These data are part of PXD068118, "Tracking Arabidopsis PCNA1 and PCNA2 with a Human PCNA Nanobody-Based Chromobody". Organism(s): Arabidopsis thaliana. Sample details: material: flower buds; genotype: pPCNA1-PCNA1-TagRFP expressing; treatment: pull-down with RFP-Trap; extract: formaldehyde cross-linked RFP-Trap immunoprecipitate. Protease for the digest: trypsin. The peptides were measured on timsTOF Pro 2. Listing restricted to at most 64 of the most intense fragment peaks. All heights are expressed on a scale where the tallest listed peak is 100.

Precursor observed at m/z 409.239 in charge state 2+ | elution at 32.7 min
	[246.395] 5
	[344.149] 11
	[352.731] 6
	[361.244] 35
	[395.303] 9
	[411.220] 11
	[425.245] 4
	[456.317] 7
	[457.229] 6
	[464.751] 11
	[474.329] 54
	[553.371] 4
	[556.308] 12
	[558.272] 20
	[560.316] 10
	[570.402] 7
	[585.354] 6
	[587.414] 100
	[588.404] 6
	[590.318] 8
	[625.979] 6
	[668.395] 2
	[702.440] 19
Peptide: DDIITIK
ID confidence: 99%
Mods: none | Monoisotopic mass: 816.4593 Da | Bonds covered: 5 of 6 | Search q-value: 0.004 | Measured neutral mass: 816.463 Da | Cleavage: one end was not made by the enzyme | Residues the ladder does not order: I6-K7
Peak annotations:
* 587.414 = y5
* 474.329 = y4
* 361.244 = y3
* 558.272 = b5
* 702.440 = y6
* 344.149 = b3
* 456.317 = y4-18
* 457.229 = b4